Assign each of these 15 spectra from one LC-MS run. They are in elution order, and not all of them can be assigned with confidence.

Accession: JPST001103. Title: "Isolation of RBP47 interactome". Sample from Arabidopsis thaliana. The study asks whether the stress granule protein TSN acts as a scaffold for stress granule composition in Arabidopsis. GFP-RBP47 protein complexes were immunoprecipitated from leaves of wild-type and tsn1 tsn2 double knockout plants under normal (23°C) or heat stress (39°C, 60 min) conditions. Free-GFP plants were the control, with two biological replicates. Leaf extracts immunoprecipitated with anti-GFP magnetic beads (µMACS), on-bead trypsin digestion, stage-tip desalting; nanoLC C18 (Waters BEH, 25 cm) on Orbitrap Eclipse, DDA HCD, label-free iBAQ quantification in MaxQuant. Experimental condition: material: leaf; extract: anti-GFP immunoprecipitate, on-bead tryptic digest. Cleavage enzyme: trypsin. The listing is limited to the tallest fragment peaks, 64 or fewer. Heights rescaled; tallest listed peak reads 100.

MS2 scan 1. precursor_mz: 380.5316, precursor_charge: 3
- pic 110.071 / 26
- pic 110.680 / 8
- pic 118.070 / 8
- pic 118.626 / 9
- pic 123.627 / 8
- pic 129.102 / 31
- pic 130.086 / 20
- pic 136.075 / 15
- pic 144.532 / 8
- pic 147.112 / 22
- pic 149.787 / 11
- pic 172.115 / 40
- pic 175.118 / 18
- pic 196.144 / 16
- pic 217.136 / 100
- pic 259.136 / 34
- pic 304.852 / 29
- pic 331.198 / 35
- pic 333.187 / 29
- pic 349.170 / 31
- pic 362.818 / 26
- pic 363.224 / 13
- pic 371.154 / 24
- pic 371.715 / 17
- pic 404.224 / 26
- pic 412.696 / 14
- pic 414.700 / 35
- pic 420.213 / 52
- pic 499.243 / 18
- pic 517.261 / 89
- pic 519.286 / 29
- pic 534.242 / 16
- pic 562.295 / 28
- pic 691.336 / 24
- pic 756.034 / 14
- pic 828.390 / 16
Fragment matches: 175.12 [y1 +R], 333.19 [y3 +TG], 404.22 [y4 +A], 562.30 [y6 +SA], 691.34 [y7 +E], 828.39 [y8 +H], 414.70 [y8^2], 110.07 [imm H]
Peptide matches:
1. TPIHESAATGR, 99%

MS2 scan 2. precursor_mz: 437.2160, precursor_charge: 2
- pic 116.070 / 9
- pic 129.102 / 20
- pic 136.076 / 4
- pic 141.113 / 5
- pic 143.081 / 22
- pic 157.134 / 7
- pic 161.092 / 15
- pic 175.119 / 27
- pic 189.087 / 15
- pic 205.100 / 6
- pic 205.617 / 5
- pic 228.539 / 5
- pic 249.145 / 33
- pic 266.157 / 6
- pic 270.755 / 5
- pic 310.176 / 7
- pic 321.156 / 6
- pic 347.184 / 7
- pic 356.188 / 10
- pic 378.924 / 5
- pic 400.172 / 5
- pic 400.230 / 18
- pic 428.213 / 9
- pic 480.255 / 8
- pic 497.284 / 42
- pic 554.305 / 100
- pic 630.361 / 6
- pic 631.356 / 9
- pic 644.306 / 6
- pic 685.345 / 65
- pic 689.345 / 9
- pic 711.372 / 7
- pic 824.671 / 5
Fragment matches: 175.12 [y1 +R], 400.23 [y3 +PQ], 497.28 [y4 +P], 249.15 [y4^2], 554.31 [y5 +G], 685.35 [y6 +M], 189.09 [b2 +ST], 480.26 [y4-NH3], 161.09 [a2], 428.21 [p-H2O^2]
Peptide matches:
1. STMGPPQR, 99%

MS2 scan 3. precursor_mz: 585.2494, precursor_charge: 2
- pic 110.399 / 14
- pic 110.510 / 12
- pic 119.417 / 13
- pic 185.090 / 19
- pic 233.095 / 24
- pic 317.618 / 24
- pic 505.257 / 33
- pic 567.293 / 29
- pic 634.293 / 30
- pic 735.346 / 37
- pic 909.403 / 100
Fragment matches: 505.26 [y4], 634.29 [y5 +E], 735.35 [y6 +T], 909.40 [y8 +SS], 233.10 [a2]
Peptide matches:
1. EMSSTEAQMR, 90%

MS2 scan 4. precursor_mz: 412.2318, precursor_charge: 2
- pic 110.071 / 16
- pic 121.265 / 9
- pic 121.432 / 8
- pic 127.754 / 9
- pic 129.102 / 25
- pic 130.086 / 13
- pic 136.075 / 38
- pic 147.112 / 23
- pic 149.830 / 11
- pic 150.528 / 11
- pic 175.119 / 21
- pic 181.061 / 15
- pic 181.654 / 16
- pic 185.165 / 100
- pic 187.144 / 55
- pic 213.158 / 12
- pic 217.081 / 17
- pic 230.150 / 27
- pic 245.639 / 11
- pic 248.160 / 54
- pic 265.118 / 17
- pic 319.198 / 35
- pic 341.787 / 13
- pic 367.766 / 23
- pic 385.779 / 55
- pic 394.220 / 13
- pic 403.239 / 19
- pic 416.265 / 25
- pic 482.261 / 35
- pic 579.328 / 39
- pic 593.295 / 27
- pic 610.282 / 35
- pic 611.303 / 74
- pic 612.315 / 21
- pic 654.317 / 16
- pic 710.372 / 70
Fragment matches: 147.11 [y1 +K], 248.16 [y2 +T], 319.20 [y3 +A], 482.26 [y4 +Y], 611.30 [y5 +E], 710.37 [y6 +V], 213.16 [b2 +IV], 129.10 [y1-H2O], 130.09 [y1-NH3], 230.15 [y2-H2O], 593.30 [y5-H2O], 185.17 [a2], 136.08 [imm Y]
Peptide matches:
1. IVEYATK, 99%

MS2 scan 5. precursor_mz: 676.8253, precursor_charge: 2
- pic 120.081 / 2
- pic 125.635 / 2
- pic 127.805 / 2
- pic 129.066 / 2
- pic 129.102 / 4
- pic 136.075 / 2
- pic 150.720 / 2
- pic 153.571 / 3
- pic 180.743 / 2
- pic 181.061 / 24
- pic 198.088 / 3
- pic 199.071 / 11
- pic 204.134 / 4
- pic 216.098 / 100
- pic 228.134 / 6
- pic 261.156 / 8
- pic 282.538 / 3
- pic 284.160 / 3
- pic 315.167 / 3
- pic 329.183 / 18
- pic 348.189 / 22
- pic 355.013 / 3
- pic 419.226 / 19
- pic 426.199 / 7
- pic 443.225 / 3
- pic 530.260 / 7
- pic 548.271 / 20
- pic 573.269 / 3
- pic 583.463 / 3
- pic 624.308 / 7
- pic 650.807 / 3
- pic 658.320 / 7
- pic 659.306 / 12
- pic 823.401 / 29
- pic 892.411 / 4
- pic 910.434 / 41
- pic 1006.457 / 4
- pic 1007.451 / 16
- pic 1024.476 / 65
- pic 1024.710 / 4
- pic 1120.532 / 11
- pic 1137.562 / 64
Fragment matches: 204.13 [y2 +GK], 261.16 [y3 +G], 348.19 [y4 +S], 419.23 [y5 +A], 548.27 [y6 +E], 823.40 [y8 +FQ], 910.43 [y9 +S], 1024.48 [y10 +N], 1137.56 [y11 +L], 216.10 [b2 +SQ], 329.18 [b3 +L], 443.23 [b4 +N], 530.26 [b5 +S], 129.10 [y1-H2O], 658.32 [y7-H2O], 892.41 [y9-H2O], 1006.46 [y10-H2O], 1007.45 [y10-NH3], 1120.53 [y11-NH3], 624.31 [y12-H2O^2], 198.09 [b2-H2O], 199.07 [b2-NH3], 426.20 [b4-NH3], 228.13 [int. LN], 315.17 [int. LNS], 120.08 [imm F]
Peptide matches:
1. SQLNSFQEASGGK, 99%

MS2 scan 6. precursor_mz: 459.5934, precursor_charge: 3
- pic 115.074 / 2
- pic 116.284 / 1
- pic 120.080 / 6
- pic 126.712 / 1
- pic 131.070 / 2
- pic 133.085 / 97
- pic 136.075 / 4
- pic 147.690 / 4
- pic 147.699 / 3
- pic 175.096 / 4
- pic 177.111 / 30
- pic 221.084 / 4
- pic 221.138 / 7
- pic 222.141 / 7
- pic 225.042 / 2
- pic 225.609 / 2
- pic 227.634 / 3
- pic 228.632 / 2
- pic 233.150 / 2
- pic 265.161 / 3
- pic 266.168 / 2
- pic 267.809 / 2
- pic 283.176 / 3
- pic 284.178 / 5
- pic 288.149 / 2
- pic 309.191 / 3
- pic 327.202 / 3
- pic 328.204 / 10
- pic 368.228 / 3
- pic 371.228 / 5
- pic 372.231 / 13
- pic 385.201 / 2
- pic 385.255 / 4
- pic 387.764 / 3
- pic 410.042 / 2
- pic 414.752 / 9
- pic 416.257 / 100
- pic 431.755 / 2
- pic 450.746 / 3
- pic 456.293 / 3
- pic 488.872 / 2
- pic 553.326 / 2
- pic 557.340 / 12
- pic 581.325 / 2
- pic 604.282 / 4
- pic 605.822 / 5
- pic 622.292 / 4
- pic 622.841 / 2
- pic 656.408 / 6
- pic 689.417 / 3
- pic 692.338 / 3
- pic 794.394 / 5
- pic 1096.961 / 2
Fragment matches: 385.26 [y3 +PLR], 456.29 [y4 +A], 557.34 [y5 +T], 656.41 [y6 +V], 622.29 [b7], 368.23 [y3-NH3], 604.28 [b7-H2O]
Peptide matches:
1. AHSAPGTVVTAPLR, 90%

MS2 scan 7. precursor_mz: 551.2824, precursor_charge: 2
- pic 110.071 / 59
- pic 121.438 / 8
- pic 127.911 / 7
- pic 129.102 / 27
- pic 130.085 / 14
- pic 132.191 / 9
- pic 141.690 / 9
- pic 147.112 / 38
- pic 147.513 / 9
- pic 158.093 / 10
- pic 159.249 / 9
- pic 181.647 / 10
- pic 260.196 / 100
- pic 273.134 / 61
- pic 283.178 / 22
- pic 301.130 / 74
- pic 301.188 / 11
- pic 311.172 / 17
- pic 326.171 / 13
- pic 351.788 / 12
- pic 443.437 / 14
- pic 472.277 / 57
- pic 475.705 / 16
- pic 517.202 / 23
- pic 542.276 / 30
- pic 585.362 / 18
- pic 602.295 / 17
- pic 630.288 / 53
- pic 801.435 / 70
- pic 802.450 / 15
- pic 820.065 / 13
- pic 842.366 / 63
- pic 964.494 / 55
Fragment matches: 147.11 [y1 +K], 260.20 [y2 +I], 472.28 [y4 +PD], 585.36 [y5 +L], 801.44 [y7 +SE], 964.49 [y8 +Y], 301.13 [b2 +HY], 517.20 [b4 +SE], 630.29 [b5 +L], 842.37 [b7 +PD], 129.10 [y1-H2O], 130.09 [y1-NH3], 273.13 [a2], 602.30 [a5], 542.28 [p-H2O^2], 326.17 [int. LPD], 110.07 [imm H]
Peptide matches:
1. HYSELPDIK, 99%

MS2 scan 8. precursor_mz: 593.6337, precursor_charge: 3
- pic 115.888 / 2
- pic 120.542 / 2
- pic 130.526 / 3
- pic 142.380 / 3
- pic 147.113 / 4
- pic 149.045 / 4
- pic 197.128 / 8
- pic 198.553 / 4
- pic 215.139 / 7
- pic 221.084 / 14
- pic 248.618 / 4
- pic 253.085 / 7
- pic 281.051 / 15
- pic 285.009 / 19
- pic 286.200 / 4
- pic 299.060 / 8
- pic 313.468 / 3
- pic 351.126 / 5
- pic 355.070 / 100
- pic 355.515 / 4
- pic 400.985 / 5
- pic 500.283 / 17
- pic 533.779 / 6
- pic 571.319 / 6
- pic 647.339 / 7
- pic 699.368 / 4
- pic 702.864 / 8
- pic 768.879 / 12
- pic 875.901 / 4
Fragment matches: 147.11 [y1 +K], 500.28 [y5], 571.32 [y6 +A], 699.37 [y7 +Q], 533.78 [y10^2 +HMV], 647.34 [y12^2 +NI], 768.88 [y14^2 +DQ], 702.86 [y13-NH3^2], 215.14 [a2]
Peptide matches:
1. ELDQNIHMVQAPGAQK, 90%

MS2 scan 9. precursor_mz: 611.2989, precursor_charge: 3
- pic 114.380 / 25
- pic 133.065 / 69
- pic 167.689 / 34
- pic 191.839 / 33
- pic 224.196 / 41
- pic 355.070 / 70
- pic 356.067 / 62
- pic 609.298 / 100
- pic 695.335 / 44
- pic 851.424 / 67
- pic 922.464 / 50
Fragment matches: 609.30 [y5], 851.42 [y7 +EL], 922.46 [y8 +A], 695.34 [b6]
Peptide matches:
1. HLVDETSQAELSFNNK, 90%

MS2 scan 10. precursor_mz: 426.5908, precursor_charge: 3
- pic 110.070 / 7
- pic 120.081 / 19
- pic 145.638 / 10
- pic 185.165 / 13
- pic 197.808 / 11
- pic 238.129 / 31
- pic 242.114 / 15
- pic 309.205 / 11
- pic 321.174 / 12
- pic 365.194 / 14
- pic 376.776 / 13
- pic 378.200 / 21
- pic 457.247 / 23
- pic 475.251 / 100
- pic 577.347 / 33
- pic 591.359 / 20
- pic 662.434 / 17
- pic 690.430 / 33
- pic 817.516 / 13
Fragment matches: 321.17 [y3 +SSK], 378.20 [y4 +G], 475.25 [y5 +P], 238.13 [y5^2], 577.35 [b6], 690.43 [b7 +L], 185.17 [a2], 662.43 [a7], 242.11 [int. PGS], 365.19 [int. LGHG], 110.07 [imm H]
Peptide matches:
1. VLGHGLLLPGSSK, 90%

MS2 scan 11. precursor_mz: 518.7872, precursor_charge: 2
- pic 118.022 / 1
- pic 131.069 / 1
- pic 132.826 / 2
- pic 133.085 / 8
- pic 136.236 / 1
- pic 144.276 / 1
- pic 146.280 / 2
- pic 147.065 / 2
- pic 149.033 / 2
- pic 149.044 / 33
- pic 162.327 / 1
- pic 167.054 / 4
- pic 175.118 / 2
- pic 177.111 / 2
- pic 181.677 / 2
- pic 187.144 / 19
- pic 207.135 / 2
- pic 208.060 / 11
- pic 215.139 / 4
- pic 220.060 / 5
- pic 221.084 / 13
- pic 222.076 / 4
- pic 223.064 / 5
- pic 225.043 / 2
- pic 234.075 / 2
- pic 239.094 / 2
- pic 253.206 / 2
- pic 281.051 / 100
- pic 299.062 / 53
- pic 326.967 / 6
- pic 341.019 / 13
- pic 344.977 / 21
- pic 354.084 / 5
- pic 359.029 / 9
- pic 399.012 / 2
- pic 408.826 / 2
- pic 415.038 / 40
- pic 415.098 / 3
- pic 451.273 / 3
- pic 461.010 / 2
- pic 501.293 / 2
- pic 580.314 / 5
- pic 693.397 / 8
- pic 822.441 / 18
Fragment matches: 175.12 [y1 +R], 451.27 [y3 +YI], 580.31 [y4 +E], 693.40 [y5 +I], 822.44 [y6 +E], 215.14 [b2 +TL], 187.14 [a2]
Peptide matches:
1. TLEIEYIR, 90%

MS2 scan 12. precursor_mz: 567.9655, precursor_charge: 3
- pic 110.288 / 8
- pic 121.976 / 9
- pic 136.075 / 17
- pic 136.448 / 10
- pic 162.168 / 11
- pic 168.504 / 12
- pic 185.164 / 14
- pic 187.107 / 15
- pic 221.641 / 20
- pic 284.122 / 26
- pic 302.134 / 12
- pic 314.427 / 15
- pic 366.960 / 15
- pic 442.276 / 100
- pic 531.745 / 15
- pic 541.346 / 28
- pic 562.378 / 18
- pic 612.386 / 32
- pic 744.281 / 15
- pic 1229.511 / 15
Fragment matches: 442.28 [y4], 221.64 [y4^2], 541.35 [y5 +V], 612.39 [y6 +A], 302.13 [b3 +DSV], 284.12 [b3-H2O], 187.11 [int. SV], 136.08 [imm Y]
Peptide matches:
1. DSVVLSGGPDYAVPLGR, 90%

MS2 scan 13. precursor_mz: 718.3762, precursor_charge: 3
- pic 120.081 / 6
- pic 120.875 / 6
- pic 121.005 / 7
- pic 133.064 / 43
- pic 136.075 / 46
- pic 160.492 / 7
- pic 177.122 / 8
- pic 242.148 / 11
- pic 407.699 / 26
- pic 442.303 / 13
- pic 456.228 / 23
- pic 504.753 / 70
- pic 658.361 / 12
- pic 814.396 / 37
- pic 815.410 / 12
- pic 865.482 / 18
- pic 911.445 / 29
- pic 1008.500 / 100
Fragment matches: 814.40 [y7], 407.70 [y7^2], 911.45 [y8 +P], 456.23 [y8^2], 1008.50 [y9 +P], 504.75 [y9^2], 242.15 [b2 +LQ], 865.48 [b9-H2O], 136.08 [imm Y]
Peptide matches:
1. LQAIIDAASYVPPPPSEEQK, 60%
2. something unlisted, 40%

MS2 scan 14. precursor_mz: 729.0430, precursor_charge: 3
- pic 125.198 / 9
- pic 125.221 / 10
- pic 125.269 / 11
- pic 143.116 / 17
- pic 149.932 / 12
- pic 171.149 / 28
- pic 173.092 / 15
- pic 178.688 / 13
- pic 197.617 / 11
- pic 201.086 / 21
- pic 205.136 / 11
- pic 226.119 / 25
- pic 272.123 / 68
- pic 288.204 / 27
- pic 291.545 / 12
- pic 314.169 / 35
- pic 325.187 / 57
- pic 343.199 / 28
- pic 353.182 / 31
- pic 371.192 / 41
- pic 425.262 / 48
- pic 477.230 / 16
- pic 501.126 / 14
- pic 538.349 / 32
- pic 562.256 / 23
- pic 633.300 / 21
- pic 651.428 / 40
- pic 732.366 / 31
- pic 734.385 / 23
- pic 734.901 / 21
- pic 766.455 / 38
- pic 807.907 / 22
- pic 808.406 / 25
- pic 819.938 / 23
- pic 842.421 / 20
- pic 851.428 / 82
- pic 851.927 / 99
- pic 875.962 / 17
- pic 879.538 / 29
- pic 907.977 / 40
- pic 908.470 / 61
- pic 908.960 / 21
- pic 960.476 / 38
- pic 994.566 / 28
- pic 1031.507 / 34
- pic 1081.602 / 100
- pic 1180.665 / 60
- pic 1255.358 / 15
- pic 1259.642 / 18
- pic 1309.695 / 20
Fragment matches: 288.20 [y2 +IR], 425.26 [y3 +H], 538.35 [y4 +L], 651.43 [y5 +L], 766.46 [y6 +D], 879.54 [y7 +L], 994.57 [y8 +D], 1081.60 [y9 +S], 1180.67 [y10 +V], 1309.70 [y11 +E], 734.39 [y13^2 +GT], 807.91 [y14^2 +M[Oxidation]], 851.43 [y15^2 +S], 907.98 [y16^2 +I], 201.09 [b2 +EA], 272.12 [b3 +A], 371.19 [b4 +V], 842.42 [y15-H2O^2], 353.18 [b4-H2O], 173.09 [a2], 343.20 [a4], 808.41 [y14^2 M+1], 851.93 [y15^2 M+1]
Peptide matches:
1. EAAVISM[Oxidation]GTEVSDLDLLHIR, 99%

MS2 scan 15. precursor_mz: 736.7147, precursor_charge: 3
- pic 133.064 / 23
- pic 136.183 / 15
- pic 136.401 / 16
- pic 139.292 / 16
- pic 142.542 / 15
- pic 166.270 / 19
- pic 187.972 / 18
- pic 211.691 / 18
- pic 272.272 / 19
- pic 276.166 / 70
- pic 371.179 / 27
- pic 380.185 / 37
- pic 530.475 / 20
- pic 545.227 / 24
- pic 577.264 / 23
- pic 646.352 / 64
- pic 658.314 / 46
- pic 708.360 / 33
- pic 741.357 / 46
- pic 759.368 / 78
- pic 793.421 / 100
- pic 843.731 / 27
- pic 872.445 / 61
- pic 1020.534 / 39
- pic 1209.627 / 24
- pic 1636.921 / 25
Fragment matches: 276.17 [y2 +TR], 646.35 [y6], 793.42 [y7 +F], 1020.53 [y9 +NL], 545.23 [b5], 658.31 [b6 +I], 759.37 [b7 +T], 380.19 [b7^2], 872.45 [b8 +I], 708.36 [b13^2], 741.36 [b7-H2O], 371.18 [b7-H2O^2]
Peptide matches:
1. RDEGSITIQSTNLFAALDTR, 90%